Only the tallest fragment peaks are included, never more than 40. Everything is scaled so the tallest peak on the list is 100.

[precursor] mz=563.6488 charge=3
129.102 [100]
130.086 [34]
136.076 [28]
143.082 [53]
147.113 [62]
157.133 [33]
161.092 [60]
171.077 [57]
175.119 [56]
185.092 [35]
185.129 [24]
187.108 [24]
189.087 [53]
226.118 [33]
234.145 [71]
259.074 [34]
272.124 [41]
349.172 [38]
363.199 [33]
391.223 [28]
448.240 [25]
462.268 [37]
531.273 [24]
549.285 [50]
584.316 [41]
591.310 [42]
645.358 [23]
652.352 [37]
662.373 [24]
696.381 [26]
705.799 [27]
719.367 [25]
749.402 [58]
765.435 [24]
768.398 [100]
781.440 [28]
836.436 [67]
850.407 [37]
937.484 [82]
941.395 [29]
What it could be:
  AARPQGALRPSPSPQR: highly likely, 90%
Mods: none
Precursor mass error: +0.9 ppm
Bonds covered: 7 of 15
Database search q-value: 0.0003
Observed mass: 1687.925 Da
Interpreted peaks: 175.119 (y1), 584.316 (y5), 768.398 (y7), 143.082 (b2), 652.352 (b7), 765.435 (b8), 645.358 (b13(2+)), 749.402 (b15-NH3(2+)), 272.124 (internal SPS)

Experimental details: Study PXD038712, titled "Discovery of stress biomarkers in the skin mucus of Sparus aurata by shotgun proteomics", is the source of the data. The material is from Sparus aurata. The sample: material: skin mucus; treatment: hypoxia. The protease here was trypsin. Acquisition was done on Q Exactive.